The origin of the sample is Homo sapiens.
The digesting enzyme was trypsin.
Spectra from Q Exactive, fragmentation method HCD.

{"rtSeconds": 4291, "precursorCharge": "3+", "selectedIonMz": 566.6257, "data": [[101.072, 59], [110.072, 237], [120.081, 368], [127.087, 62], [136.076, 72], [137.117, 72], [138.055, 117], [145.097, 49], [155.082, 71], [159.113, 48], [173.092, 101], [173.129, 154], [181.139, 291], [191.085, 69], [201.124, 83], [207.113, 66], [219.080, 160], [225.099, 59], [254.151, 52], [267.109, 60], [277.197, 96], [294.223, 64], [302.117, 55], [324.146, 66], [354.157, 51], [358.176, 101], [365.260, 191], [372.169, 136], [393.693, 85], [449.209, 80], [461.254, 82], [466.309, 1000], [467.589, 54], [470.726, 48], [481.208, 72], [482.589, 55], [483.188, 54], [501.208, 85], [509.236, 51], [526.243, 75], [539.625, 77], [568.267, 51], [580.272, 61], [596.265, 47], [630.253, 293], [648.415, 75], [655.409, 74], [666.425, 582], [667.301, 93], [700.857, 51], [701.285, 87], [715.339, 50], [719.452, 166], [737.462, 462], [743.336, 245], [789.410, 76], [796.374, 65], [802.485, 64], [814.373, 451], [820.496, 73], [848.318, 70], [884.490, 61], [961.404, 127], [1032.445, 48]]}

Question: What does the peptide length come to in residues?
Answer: 15 amino acid residues.

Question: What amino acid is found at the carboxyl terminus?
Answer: Arginine (R).

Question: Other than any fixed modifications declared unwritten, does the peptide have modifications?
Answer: Yes. To be listed: oxidation on M8 and a heavy SILAC label on R15.

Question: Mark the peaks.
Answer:
y4: 466.309
y6: 666.425
y7: 737.462
b7: 814.373
F immonium: 120.081
b5: 630.253
y1: 181.139
b6: 743.336
H immonium: 110.072
y3: 365.260
y7-H2O: 719.452
int(AM[Oxidation]): 219.080
int(TV-CO): 173.129
b3: 372.169
b8: 961.404
int(AT): 173.092
y2-NH3: 277.197
b4: 501.208
int(TV): 201.124
y6-H2O: 648.415
y8-CH4SO: 820.496
b8++: 481.208
int(AT-H2O): 155.082
int(AM[Oxidation]-CO): 191.085
a2: 207.113
y2: 294.223
y8: 884.490
int(HE): 267.109
int(SH): 225.099
b3-H2O: 354.157
int(HEEI): 509.236
a6: 715.339
int(AT-CO): 145.097
b9: 1032.445

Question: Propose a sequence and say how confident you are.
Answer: FSHEEIAM[Oxidation]ATVTALR[Label:13C(6)]
Confidence in the match: almost certain
Other candidates: -

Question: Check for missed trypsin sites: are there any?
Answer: Count: 0.

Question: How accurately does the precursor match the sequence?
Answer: m/z calculated: 566.6256. Resulting error: +0.2 ppm.

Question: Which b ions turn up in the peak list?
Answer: b3, b4, b5, b6, b7, b8 and b9.